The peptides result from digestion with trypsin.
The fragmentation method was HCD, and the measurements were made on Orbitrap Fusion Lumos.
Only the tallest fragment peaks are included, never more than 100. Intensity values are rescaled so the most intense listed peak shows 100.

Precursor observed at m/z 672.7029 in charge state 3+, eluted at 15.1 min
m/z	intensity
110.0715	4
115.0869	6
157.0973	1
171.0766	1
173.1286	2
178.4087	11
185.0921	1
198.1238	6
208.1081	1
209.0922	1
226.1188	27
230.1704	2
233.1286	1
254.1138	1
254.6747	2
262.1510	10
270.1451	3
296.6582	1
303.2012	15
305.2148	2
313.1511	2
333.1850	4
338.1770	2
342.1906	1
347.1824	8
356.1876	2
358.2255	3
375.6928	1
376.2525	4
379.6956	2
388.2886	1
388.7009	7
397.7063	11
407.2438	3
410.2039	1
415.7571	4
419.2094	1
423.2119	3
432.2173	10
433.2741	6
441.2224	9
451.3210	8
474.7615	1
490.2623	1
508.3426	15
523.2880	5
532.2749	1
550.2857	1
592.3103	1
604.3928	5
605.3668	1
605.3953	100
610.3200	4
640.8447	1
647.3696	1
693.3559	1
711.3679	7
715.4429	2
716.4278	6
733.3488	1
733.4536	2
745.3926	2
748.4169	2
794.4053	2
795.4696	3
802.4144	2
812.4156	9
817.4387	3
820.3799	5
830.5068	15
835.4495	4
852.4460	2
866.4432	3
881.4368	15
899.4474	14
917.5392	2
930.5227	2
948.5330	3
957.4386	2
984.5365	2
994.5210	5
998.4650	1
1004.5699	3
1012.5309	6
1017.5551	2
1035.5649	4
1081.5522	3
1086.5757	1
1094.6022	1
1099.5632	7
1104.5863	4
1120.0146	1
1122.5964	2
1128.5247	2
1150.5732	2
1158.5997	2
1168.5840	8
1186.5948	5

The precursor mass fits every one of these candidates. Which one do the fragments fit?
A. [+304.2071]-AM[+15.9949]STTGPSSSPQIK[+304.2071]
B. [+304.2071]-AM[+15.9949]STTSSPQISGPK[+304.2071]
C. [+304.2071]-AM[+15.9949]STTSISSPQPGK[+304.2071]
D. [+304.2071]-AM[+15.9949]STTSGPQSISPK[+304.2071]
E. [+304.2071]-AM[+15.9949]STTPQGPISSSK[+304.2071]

(C)

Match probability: 99%
Annotated peaks:
| m/z | ion |
|---|---|
| 451.3210 | y1 |
| 508.3426 | y2 |
| 254.6747 | y2^2 |
| 605.3953 | y3 |
| 303.2012 | y3^2 |
| 733.4536 | y4 |
| 830.5068 | y5 |
| 415.7571 | y5^2 |
| 917.5392 | y6 |
| 1004.5699 | y7 |
| 376.2525 | b1 |
| 523.2880 | b2 |
| 610.3200 | b3 |
| 711.3679 | b4 |
| 812.4156 | b5 |
| 899.4474 | b6 |
| 1012.5309 | b7 |
| 1099.5632 | b8 |
| 1186.5948 | b9 |
| 715.4429 | y4-H2O |
| 716.4278 | y4-NH3 |
| 407.2438 | y5-NH3^2 |
| 592.3103 | b3-H2O |
| 647.3696 | b4-CH4SO |
| 693.3559 | b4-H2O |
| 748.4169 | b5-CH4SO |
| 794.4053 | b5-H2O |
| 835.4495 | b6-CH4SO |
| 881.4368 | b6-H2O |
| 948.5330 | b7-CH4SO |
| 994.5210 | b7-H2O |
| 1035.5649 | b8-CH4SO |
| 1081.5522 | b8-H2O |
| 1122.5964 | b9-CH4SO |
| 1168.5840 | b9-H2O |
| 984.5365 | a7 |
| 1158.5997 | a9 |
| 157.0973 | int SP-CO |
| 185.0921 | int SP |
| 198.1238 | int PQ-CO |
| 226.1188 | int PQ |
| 313.1511 | int SPQ |
| 410.2039 | int SPQP |
| 305.2148 | whole tag |